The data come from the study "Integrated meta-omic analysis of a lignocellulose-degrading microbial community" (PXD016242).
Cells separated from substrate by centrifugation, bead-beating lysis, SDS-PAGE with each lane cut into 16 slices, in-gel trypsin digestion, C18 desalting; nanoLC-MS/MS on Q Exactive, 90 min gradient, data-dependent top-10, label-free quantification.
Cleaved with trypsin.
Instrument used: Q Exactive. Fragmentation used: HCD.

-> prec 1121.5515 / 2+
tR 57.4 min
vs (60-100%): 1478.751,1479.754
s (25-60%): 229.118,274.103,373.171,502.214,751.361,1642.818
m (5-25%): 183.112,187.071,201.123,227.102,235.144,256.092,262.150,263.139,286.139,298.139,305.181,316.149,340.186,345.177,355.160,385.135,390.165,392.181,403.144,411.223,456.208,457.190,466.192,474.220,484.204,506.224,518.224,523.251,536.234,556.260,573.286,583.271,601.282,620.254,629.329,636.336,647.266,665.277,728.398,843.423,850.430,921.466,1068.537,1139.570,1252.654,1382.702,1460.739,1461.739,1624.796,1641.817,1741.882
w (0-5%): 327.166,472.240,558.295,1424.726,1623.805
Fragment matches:
187.071 → internal GE
201.123 → a2
227.102 → internal PE
229.118 → b2
235.144 → internal VY-CO
256.092 → internal ESG-H2O
263.139 → internal VY
274.103 → internal ESG
286.139 → internal GEV
298.139 → b3-H2O
305.181 → y3
316.149 → b3
340.186 → internal PEL
345.177 → a4
355.160 → b4-H2O
373.171 → b4
390.165 → internal YPE
392.181 → internal EVY
403.144 → internal ESGE
411.223 → internal PELA
474.220 → a5
484.204 → b5-H2O
502.214 → b5
506.224 → y4-NH3
523.251 → y4
558.295 → internal PELAF
573.286 → a6
583.271 → b6-H2O
601.282 → b6
629.329 → internal PELAFA
636.336 → y5
751.361 → y6
850.430 → y7
921.466 → y8
1068.537 → y9
1139.570 → y10
1252.654 → y11
1460.739 → y13-H2O
1461.739 → y13-H2O iso1
1478.751 → y13
1479.754 → y13 iso1
1623.805 → y14-H2O
1624.796 → y14-NH3
1641.817 → y14
1642.818 → y14 iso1
Candidate: VESGEVYPELAFAVDIW[Dioxidation]GTK
ID confidence: 90%
Mods: dioxidation on W17; Chemical formula: C103H152N22O34; Calculated mass: 2241.0841 Da; Precursor mass error: +1.9 ppm; Matched intensity: 85%; Bonds covered: 15 of 19; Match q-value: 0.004; Source protein: Copper amine oxidase-like domain-containing protein (Cthe_2383, A3DI06); Location: 202-221; Organism: Acetivibrio thermocellus; Residues whose order the peaks leave open: V1-E2, P8-E9, G18-K20